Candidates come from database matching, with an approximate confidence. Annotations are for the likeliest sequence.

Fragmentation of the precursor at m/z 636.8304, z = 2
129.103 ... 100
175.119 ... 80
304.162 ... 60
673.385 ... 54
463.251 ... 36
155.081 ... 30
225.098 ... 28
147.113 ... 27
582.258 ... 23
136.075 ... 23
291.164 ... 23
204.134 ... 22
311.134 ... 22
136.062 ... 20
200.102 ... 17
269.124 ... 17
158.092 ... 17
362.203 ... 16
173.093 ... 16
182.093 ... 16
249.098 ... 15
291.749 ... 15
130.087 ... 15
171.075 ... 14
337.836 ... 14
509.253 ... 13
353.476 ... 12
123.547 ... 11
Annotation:
147.113 y1 +K
204.134 y2 +G
291.164 y3 +S
362.203 y4 +A
463.251 y5 +T
673.385 y7 +PL
200.102 b2 +QA
129.103 y1-H2O
130.087 y1-NH3
182.093 b2-H2O
311.134 b3-NH3
582.258 b6-H2O
Candidate sequences:
  QAQSGQPLTASGK, secure, 99%
Modifications: none | Intensity explained: 49% | Residues whose order the peaks leave open: Q1-A2, Q3-Q6, P7-L8

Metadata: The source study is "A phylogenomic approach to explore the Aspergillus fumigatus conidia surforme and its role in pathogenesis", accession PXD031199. Sample conditions: material: conidial surface peptides (trypsin shaving); medium: potato dextrose agar. Protein digestion was performed with trypsin. MS/MS acquired on Q Exactive HF.